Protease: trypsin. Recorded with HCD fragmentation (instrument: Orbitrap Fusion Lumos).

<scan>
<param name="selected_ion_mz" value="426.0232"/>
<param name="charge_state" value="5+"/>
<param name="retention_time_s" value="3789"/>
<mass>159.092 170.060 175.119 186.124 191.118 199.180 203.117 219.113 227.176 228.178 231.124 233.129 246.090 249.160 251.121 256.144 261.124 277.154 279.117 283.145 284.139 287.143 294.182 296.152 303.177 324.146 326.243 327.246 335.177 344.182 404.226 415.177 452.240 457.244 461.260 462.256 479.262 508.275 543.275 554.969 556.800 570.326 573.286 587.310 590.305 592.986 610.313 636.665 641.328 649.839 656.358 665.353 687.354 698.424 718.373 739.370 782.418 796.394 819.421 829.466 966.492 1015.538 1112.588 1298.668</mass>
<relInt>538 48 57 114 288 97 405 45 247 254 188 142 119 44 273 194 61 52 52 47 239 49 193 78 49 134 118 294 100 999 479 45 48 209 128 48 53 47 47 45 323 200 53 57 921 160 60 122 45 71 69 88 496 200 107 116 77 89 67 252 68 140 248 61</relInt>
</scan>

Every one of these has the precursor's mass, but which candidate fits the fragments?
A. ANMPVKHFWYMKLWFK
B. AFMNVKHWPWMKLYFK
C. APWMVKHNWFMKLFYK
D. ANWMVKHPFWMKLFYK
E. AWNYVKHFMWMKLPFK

AFMNVKHWPWMKLYFK, choice B.

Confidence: almost certain
Ion assignments: 294.182 -> y(2), 457.244 -> y(3), 570.326 -> y(4), 698.424 -> y(5), 829.466 -> y(6), 277.154 -> y(6)^3+, 1015.538 -> y(7), 508.275 -> y(7)^2+, 1112.588 -> y(8), 556.800 -> y(8)^2+, 1298.668 -> y(9), 649.839 -> y(9)^2+, 718.373 -> y(10)^2+, 782.418 -> y(11)^2+, 554.969 -> y(12)^3+, 592.986 -> y(13)^3+, 636.665 -> y(14)^3+, 219.113 -> b(2), 641.328 -> y(9)-17^2+, 191.118 -> a(2), 415.177 -> int(PWM), 452.240 -> int(KHW), 543.275 -> int(PWMK), 656.358 -> int(PWMKL), 819.421 -> int(PWMKLY), 159.092 -> imm(W)